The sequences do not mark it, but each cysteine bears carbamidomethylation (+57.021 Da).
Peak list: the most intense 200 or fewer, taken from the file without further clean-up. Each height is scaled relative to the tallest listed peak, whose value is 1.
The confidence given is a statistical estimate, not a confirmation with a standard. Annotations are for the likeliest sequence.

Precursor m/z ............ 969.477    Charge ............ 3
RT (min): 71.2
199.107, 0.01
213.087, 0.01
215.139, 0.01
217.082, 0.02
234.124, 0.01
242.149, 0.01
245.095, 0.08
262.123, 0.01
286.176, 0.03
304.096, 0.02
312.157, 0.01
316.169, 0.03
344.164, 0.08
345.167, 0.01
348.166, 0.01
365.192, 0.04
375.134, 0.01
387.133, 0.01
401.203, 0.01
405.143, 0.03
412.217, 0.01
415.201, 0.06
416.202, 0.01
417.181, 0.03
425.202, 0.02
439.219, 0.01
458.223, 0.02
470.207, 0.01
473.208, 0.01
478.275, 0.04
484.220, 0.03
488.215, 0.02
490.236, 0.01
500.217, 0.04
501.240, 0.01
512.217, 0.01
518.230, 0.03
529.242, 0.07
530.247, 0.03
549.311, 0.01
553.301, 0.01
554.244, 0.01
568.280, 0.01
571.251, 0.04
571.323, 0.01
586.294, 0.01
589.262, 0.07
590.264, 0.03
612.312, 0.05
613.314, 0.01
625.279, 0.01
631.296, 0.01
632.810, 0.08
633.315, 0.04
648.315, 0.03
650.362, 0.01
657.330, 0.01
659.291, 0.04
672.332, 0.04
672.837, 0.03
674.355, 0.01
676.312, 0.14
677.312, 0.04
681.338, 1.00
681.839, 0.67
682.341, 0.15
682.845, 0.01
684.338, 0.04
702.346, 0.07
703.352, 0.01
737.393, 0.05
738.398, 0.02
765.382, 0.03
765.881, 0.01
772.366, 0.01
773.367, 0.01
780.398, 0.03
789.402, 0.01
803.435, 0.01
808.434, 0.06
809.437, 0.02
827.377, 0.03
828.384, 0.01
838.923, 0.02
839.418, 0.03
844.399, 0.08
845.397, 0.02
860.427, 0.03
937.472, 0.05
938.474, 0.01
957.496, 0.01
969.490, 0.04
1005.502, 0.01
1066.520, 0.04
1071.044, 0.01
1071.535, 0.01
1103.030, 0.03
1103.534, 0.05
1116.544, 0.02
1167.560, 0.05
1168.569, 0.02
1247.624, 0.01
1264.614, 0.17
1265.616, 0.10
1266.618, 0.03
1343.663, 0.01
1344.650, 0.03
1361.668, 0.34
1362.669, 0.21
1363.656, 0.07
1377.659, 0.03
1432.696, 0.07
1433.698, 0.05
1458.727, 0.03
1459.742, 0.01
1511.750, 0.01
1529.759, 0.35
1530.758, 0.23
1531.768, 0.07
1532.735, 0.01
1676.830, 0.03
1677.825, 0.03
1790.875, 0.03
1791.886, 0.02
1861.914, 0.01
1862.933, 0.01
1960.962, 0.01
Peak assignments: 365.19 y2 +W[+3.9949]R, 478.28 y3 +I, 549.31 y4 +A, 650.36 y5 +T, 737.39 y6 +S, 808.43 y7 +A, 937.47 y8 +E, 1066.52 y9 +E, 1167.56 y10 +T, 1264.61 y11 +P, 632.81 y11^2, 1361.67 y12 +P, 681.34 y12^2, 1432.70 y13 +A, 1529.76 y14 +P, 765.38 y14^2, 1676.83 y15 +F, 838.92 y15^2, 1790.88 y16 +N, 1861.91 y17 +A, 1960.96 y18 +V, 1103.03 y20^2 +PM[+15.9949], 304.10 b3 +GMD, 405.14 b4 +T, 518.23 b5 +L, 589.26 b6 +A, 702.35 b7 +L, 1116.54 b11, 1377.66 b13 +NF, 348.17 y2-NH3, 1343.66 y12-H2O, 1344.65 y12-NH3, 672.33 y12-H2O^2, 1511.75 y14-H2O, 387.13 b4-H2O, 500.22 b5-H2O, 571.25 b6-H2O, 684.34 b7-H2O, 674.36 a7, 199.11 internal PT, 215.14 internal TL, 217.08 internal DT, 245.10 internal PM[+15.9949], 286.18 internal TLA, 344.16 internal PM[+15.9949]V, 401.20 internal DTLA, 415.20 internal PM[+15.9949]VA, 425.20 internal PPTE, 529.24 internal PM[+15.9949]VAN, 554.24 internal PPTEE, 625.28 internal PPTEEA, 676.31 internal PM[+15.9949]VANF, 345.17 internal PM[+15.9949]V iso1, 416.20 internal PM[+15.9949]VA iso1, 530.25 internal PM[+15.9949]VAN iso1, 590.26 b6 iso1, 633.32 y11^2 iso1, 672.84 y12-H2O^2 iso1, 677.31 internal PM[+15.9949]VANF iso1, 681.84 y12^2 iso1, 682.34 y12^2 iso2, 682.85 y12^2 iso3, 703.35 b7 iso1, 738.40 y6 iso1, 765.88 y14^2 iso1, 809.44 y7 iso1, 839.42 y15^2 iso1, 938.47 y8 iso1, 1103.53 y20^2 iso1, 1168.57 y10 iso1, 1265.62 y11 iso1, 1266.62 y11 iso2, 1362.67 y12 iso1, 1433.70 y13 iso1, 1530.76 y14 iso1, 1531.77 y14 iso2, 1677.83 y15 iso1, 1791.89 y16 iso1, 1862.93 y17 iso1
Best hit: GMDTLALPM[+15.9949]VANFPAPPTEEASTAIW[+3.9949]R, 0.80; else GMDTLALP[+15.9949]MVANFPAPPTEEASTAIW[+3.9949]R, 0.05
The peaks do not settle the modification site.
Protein: Soluble lytic murein transglycosylase SdpA (sdpA, A0A0H3C7P1)
Position in protein: 279-305
Precursor neutral mass: 2905.409 Da

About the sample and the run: Species sampled: Caulobacter vibrioides. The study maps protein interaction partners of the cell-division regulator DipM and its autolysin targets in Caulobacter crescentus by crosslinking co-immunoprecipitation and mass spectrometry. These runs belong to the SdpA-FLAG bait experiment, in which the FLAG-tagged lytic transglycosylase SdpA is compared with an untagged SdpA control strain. Peptides were produced with trypsin as the protease. The instrument was Q Exactive Plus, and the fragmentation method was HCD.